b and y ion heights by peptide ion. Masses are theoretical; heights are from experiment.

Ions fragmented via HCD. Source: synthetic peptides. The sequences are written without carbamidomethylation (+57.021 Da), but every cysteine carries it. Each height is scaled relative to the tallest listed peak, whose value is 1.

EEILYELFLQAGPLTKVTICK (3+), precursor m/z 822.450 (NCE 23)
147.113|0.08 <y1>
259.092|0.15 <b2>
372.177|0.10 <b3>
558.826|0.05 <y10 2+>
594.344|0.07 <y11 2+>
658.374|0.13 <y12 2+>
714.916|0.13 <y13 2+>
788.450|0.35 <y14 2+>
844.992|0.28 <y15 2+>
909.513|0.50 <y16 2+>
991.045|1.00 <y17 2+>
1037.519|0.06 <b8>
1047.587|0.36 <y18 2+>
1104.129|0.16 <y19 2+>

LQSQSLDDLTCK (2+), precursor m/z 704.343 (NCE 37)
147.113|0.28 <y1>
242.150|0.81 <b2>
307.143|1.00 <y2>
329.182|0.19 <b3>
408.191|0.91 <y3>
521.275|0.45 <y4>
636.302|0.45 <y5>
751.329|0.43 <y6>
864.413|0.25 <y7>
951.445|0.48 <y8>
1079.504|0.04 <y9>
1166.536|0.49 <y10>

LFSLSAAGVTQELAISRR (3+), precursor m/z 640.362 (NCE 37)
175.119|0.96 <y1>
261.160|0.57 <b2>
348.192|0.19 <b3>
615.352|0.18 <y11 2+>
650.870|0.37 <y12 2+>
686.389|0.30 <y13 2+>
729.905|0.89 <y14 2+>
786.447|0.30 <y15 2+>
829.963|1.00 <y16 2+>
903.497|0.14 <y17 2+>

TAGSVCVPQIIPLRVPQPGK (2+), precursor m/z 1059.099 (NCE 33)
147.113|0.04 <y1>
301.187|0.24 <y3>
317.146|0.05 <b4>
416.214|0.07 <b5>
526.298|0.06 <y5>
576.245|0.07 <b6>
675.313|0.08 <b7>
721.946|0.10 <y13 2+>
991.605|0.43 <y9>
1104.689|0.16 <y10>
1217.773|0.06 <y11>
1345.831|0.06 <y12>
1442.884|1.00 <y13>
1541.953|0.06 <y14>
1701.983|0.07 <y15>

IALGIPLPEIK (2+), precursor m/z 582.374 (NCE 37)
147.113|0.04 <y1>
185.128|0.40 <b2>
260.197|0.23 <y2>
298.213|0.04 <b3>
348.718|0.04 <y6 2+>
355.234|0.24 <b4>
389.239|0.03 <y3>
405.260|0.01 <y7 2+>
486.292|1.00 <y4>
565.371|0.01 <b6>
599.376|0.05 <y5>
696.429|0.57 <y6>
809.513|0.03 <y7>
866.535|0.07 <y8>
904.550|0.01 <b9>
979.619|0.05 <y9>
1050.656|0.02 <y10>

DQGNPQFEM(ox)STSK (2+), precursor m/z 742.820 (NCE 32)
147.113|0.04 <y1>
234.145|0.08 <y2>
244.093|0.69 <b2>
301.114|0.24 <b3>
335.193|0.04 <y3>
415.157|0.15 <b4>
422.225|0.11 <y4>
487.218|0.01 <y8 2+>
512.210|0.03 <b5>
535.745|0.56 <y9 2+>
569.260|0.14 <y5>
592.766|0.01 <y10 2+>
640.269|0.02 <b6>
698.303|0.19 <y6>
787.337|0.01 <b7>
845.371|0.35 <y7>
973.430|0.09 <y8>
1070.482|1.00 <y9>
1184.525|0.05 <y10>
1241.547|0.17 <y11>